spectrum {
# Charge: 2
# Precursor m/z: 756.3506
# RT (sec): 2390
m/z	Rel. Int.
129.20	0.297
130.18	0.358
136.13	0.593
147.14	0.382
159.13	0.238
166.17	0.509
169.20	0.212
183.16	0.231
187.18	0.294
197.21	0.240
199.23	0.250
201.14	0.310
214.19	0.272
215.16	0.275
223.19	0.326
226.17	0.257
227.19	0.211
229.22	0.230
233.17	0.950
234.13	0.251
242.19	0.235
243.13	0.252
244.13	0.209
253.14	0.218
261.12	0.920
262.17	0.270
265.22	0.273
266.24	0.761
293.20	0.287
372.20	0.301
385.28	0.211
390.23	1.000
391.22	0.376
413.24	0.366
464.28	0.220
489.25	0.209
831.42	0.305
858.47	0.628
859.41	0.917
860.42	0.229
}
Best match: GAHFYGPGAPYEVF (leaning, 70%)
Measured neutral mass: 1510.687 Da
Explained peaks: 129.20 -> b2; 136.13 -> imm(Y); 166.17 -> y1; 265.22 -> y2; 266.24 -> b3; 385.28 -> a4; 413.24 -> b4; 858.47 -> b9

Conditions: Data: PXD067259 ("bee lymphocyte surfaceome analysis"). Taxon: Apis mellifera. Experimental condition: material: hemocytes; extract: cell-surface tryptic shaving peptides. Digestion of the proteins employed trypsin. Acquisition: HCD on Orbitrap Exploris 240. Fragment masses are of low resolution, good to about 0.5 m/z.